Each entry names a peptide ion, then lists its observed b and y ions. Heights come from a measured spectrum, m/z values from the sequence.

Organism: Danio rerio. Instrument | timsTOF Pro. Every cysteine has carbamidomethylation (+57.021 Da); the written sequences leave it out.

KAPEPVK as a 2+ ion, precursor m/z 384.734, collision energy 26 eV
246.18 (181) = y2
297.19 (485) = b3
343.23 (942) = y3
426.23 (476) = b4
472.28 (542) = y4
523.29 (219) = b5
569.33 (999) = y5
622.36 (285) = b6
640.37 (790) = y6

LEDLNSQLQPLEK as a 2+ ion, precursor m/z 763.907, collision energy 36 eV
276.16 (66) = y2
358.16 (999) = b3
389.24 (317) = y3
471.24 (191) = b4
486.29 (598) = y4
585.29 (150) = b5
614.35 (155) = y5
672.32 (323) = b6
727.43 (293) = y6
800.38 (66) = b7
855.49 (239) = y7
942.53 (72) = y8
1041.52 (66) = b9
1056.57 (174) = y9
1169.65 (72) = y10

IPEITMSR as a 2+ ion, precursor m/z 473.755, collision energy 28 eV
211.14 (69) = b2
262.15 (121) = y2
340.19 (302) = b3
393.19 (211) = y3
453.27 (65) = b4
494.24 (999) = y4
554.32 (38) = b5
607.32 (192) = y5
736.37 (64) = y6
772.39 (47) = b7
833.42 (99) = y7

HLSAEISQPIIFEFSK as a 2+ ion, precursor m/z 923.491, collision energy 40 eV
234.14 (421) = y2
251.15 (490) = b2
338.18 (646) = b3
381.21 (500) = y3
409.22 (509) = b4
510.26 (685) = y4
538.26 (470) = b5
651.35 (225) = b6
657.32 (411) = y5
738.38 (637) = b7
770.41 (666) = y6
866.44 (558) = b8
980.55 (999) = y8
1076.57 (362) = b10
1108.60 (176) = y9
1189.66 (382) = b11
1195.64 (118) = y10
1308.72 (225) = y11

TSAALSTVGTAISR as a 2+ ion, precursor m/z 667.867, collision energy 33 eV
260.12 (222) = b3
262.15 (251) = y2
331.16 (269) = b4
375.24 (158) = y3
444.25 (707) = b5
446.27 (245) = y4
531.28 (234) = b6
547.32 (532) = y5
604.34 (742) = y6
632.33 (251) = b7
703.41 (374) = y7
731.39 (58) = b8
788.41 (111) = b9
804.46 (999) = y8
891.49 (783) = y9
1004.57 (280) = y10
1075.61 (315) = y11
1146.65 (269) = y12

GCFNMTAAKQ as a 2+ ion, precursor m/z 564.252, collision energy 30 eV
218.06 (73) = b2
275.17 (999) = y2
346.21 (479) = y3
365.13 (382) = b3
417.25 (950) = y4
479.17 (325) = b4
518.29 (390) = y5
610.21 (325) = b5
649.33 (447) = y6
711.26 (187) = b6
763.38 (357) = y7
782.30 (162) = b7
853.33 (81) = b8
910.45 (495) = y8